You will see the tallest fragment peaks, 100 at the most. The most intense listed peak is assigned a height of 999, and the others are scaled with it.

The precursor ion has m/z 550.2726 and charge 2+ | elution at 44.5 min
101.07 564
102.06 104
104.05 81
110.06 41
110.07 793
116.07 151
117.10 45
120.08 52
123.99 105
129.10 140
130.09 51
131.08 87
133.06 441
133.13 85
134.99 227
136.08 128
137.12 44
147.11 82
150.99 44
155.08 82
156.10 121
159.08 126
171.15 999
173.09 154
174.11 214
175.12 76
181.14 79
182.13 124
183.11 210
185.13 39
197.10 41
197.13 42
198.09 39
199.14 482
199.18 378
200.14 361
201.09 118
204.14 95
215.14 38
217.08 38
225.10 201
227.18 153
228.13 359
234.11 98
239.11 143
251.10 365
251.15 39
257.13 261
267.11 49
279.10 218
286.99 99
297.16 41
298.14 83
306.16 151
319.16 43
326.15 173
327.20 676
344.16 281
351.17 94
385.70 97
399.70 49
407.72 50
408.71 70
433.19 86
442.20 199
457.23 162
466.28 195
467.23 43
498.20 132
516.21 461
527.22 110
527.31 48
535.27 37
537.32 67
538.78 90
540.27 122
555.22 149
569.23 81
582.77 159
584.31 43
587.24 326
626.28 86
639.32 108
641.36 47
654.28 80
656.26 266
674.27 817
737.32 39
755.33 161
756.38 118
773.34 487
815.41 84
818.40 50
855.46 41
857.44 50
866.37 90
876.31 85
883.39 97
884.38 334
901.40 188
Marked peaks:
y2+	257.13
y3+	344.16
y5+	516.21
y6+	587.24
y7+	674.27
y8+	773.34
y9+	901.40
b2+	199.14
b3+	327.20
b7+	641.36
y1-H2O+	102.06
y2-H2O+	239.11
y3-H2O+	326.15
y5-H2O+	498.20
y6-H2O+	569.23
y7-H2O+	656.26
y8-H2O+	755.33
y9-H2O+	883.39
y9-NH3+	884.38
y9-H2O++	442.20
a2+	171.15
int(SA-CO)	131.08
int(SA)	159.08
int(SH-CO)	197.10
int(VQ-CO)	200.14
int(SH)	225.10
int(VQ)	228.13
immonium Q	101.07
immonium H	110.07
Candidates, best first:
#1 VVQVSAGDSHT (prob. 0.99)
Modifications: none
Chemical formula: C45H74N14O18
Monoisotopic mass: 1098.5306 Da
Explained intensity: 56%
Bonds covered: 8 of 10
From protein: Regulator of chromosome condensation (RCC1, P18754)
Neutral mass: 1098.531 Da

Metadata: Material from Homo sapiens was analysed. Fragmentation mode: HCD.